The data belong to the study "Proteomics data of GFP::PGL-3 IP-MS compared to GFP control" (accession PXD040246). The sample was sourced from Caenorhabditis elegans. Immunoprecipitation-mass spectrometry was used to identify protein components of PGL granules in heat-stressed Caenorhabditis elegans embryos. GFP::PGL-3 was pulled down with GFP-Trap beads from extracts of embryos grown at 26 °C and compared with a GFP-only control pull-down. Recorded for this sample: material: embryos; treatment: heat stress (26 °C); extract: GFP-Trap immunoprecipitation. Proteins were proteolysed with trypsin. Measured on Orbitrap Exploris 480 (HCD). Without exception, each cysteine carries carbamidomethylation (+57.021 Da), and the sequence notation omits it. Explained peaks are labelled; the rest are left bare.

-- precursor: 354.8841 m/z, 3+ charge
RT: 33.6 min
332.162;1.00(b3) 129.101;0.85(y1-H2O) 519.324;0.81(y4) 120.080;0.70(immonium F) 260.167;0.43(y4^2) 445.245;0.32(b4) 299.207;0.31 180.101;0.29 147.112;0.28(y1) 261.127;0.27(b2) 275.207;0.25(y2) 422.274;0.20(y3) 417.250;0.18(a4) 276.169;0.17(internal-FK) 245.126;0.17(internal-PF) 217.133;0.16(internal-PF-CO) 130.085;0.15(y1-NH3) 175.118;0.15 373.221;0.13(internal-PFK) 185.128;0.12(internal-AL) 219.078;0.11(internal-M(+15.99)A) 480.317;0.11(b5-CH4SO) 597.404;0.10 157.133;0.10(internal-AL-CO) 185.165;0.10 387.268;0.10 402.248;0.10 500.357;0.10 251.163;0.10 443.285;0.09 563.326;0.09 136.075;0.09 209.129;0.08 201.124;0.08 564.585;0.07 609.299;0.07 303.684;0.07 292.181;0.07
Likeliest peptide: LM(+15.99)ALVPFKK, secure
Mods: oxidation on M2 | Error: -0.2 ppm | Matched intensity: 76% | Bonds covered: 7 of 8 | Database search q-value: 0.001 | From protein: Ku domain-containing protein (cku-70, Q9U2D2) | Residues: 428-436 | Precursor neutral mass: 1061.630 Da